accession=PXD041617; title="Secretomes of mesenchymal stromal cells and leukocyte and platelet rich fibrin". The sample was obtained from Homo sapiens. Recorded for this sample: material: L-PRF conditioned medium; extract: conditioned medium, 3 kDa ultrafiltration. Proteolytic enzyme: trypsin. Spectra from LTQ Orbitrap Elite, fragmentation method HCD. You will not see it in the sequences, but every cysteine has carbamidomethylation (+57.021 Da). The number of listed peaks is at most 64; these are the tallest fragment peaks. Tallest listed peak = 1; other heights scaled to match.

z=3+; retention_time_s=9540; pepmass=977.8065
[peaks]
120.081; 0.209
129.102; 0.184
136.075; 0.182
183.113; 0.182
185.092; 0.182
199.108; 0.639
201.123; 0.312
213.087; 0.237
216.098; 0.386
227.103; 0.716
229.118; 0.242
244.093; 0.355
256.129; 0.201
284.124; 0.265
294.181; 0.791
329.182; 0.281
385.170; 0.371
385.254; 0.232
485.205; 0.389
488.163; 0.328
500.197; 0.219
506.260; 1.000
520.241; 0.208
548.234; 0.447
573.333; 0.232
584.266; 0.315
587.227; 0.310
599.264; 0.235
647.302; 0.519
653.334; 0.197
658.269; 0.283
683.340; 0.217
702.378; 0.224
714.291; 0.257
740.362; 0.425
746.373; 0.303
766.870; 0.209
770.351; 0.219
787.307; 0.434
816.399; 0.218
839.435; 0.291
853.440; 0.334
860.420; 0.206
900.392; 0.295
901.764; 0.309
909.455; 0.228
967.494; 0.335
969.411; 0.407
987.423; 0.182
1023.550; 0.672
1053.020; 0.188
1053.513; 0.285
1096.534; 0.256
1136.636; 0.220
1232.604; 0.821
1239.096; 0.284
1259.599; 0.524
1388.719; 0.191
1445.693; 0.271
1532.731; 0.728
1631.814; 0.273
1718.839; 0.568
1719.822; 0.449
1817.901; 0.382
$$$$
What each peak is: 120.081 -> immonium F, 129.102 -> y1-H2O, 201.123 -> a2, 229.118 -> b2, 284.124 -> int(PEG), 294.181 -> y2, 500.197 -> int(PEGSE), 506.260 -> y4, 599.264 -> b6, 653.334 -> y5, 740.362 -> y6, 853.440 -> y7, 901.764 -> y24(3+), 1023.550 -> y9, 1053.020 -> y18(2+), 1053.513 -> y18(2+) M+1, 1096.534 -> b20(2+), 1136.636 -> y10, 1239.096 -> y22(2+), 1388.719 -> y12
Matches:
1) IDPEGSEVDMVEEIDHIGIISFPDFK | 0.90
PTMs: none
Formula: C131H199N29O45S
Monoisotopic mass: 2930.3896 Da
Error: +2.8 ppm
Bonds covered: 12 of 25
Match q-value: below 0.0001
Protein: Complement C5 (C5, P01031)
Residues: 164-189
Protein's organism: Homo sapiens
Measured neutral mass: 2930.398 Da
Peptide ends: one end was not made by the enzyme